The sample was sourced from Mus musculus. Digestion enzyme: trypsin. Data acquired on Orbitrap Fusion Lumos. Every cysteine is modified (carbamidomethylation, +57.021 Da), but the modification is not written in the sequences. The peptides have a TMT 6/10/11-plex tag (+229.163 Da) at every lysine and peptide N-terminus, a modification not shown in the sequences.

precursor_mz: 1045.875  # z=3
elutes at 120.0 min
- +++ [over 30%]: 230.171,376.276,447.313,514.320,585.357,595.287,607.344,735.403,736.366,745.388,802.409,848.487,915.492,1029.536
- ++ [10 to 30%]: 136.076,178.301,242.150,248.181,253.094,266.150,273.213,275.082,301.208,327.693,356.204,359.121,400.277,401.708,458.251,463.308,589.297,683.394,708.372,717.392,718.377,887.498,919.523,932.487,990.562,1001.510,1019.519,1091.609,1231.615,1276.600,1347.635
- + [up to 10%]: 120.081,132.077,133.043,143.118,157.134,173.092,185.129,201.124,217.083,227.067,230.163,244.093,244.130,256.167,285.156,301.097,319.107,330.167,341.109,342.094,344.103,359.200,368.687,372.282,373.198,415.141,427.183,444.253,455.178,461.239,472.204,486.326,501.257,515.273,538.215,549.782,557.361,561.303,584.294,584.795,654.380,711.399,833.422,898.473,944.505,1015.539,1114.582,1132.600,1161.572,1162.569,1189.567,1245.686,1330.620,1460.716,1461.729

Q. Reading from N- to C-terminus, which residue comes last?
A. K, lysine.

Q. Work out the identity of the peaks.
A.
- y_1 +K, 376.28
- y_2 +A, 447.31
- y_3 +C, 607.34
- y_4 +Q, 735.40
- y_5 +I, 848.49
- y_6 +A, 919.52
- y_7 +A, 990.56
- y_8 +T, 1091.61
- b_1 +A, 301.21
- b_2 +V, 400.28
- b_3 +N, 514.32
- b_4 +A, 585.36
- b_5 +C, 745.39
- b_6 +G, 802.41
- b_7 +I, 915.49
- b_8 +N, 1029.54
- b_9 +C, 1189.57
- b_10 +S, 1276.60
- b_11 +A, 1347.64
- b_12 +L, 1460.72
- y_4-H2O, 717.39
- y_4-NH3, 718.38
- b_7-NH3, 898.47
- b_11-NH3, 1330.62
- a_1, 273.21
- a_2, 372.28
- a_3, 486.33
- a_4, 557.36
- a_7, 887.50
- a_9, 1161.57
- int AL-CO, 157.13
- int TA, 173.09
- int AL, 185.13
- int LQ, 242.15
- int QD, 244.09
- int TAA, 244.13
- int AAI, 256.17
- int NC, 275.08
- int VNA, 285.16
- int CSA-H2O, 301.10
- int CSA, 319.11
- int DIT, 330.17
- int QDD, 359.12
- int LQDD, 472.20
- immonium C(cam), 133.04
- intact tag, 230.17
- a_9 iso1, 1162.57
- b_12 iso1, 1461.73

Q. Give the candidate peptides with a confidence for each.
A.
- AVNACGINCSALLQDDITAAIQCAK (99%)
Probable second peptide in the scan: ACQFPVSLLEECSGVTDANFGYSK (3+), giving b_2 461.24, y_2 463.31, b_3 589.30, y_4 683.39, b_4 736.37, b_5 833.42, b_6 932.49, y_6 944.51, y_7 1015.54, b_7 1019.52, b_8 1132.60, y_9 1231.62, b_9 1245.69